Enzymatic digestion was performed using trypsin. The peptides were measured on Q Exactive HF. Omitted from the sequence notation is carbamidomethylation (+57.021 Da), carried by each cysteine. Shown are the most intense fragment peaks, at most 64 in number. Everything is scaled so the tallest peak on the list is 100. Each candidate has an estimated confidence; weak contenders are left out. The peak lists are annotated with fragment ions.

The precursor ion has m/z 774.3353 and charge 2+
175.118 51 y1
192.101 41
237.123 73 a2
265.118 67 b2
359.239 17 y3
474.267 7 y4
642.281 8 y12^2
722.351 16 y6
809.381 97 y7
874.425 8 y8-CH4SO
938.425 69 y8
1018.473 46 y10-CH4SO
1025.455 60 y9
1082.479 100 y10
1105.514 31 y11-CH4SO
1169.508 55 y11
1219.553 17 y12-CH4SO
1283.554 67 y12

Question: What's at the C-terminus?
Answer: Arginine, i.e. R.

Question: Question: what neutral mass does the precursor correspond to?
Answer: Evaluating 2 × (m/z − 1.00728) gives 1546.656 Da.

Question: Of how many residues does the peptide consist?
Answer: A total of 14 residues.

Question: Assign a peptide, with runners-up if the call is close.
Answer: YTNSGSESTM(+15.99)DAIR
Est. probability: 99%
Lower-ranked matches: n/a

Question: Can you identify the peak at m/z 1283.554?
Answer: m/z 1283.554, ion y12, the last 12 residues (NSGSESTMDAIR), charge 1+.

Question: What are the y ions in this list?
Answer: y1, y3, y4, y6, y7, y8, y9, y10, y11 and y12.